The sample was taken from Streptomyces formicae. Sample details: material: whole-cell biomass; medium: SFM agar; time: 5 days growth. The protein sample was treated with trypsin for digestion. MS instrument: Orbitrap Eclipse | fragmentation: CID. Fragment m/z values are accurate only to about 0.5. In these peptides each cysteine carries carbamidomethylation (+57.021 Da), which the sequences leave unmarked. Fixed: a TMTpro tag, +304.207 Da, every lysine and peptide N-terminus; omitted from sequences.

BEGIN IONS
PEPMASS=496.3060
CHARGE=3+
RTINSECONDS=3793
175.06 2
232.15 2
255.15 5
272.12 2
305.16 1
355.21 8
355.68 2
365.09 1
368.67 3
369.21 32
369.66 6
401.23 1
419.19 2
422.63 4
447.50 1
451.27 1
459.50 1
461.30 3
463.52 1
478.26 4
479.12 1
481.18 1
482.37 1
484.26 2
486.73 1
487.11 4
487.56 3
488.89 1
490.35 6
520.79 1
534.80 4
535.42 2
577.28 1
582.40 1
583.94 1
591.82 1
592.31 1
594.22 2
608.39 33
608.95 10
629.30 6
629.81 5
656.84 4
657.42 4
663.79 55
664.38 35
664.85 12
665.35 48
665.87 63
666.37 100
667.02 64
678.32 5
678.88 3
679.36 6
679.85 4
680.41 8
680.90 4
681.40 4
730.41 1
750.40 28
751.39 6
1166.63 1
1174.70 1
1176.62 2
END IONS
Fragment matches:
ion	m/z
y(6)	750.40
b(1)++	369.21
b(3)++	461.30
b(4)++	534.80
b(5)++	608.39
b(6)++	656.84
y(2)-NH3	255.15
prec-H2O+++	490.35
y(6) iso1	751.39
Suggested sequence: KPSFFPR
Conf.: fairly high
Runners-up: nothing close
Elemental formula: C59[13C]14H113N13[15N]4O15
Error: +0.6 ppm
Species: Streptomyces formicae
Precursor neutral mass: 1485.896 Da
Residues the ladder does not order: P2-S3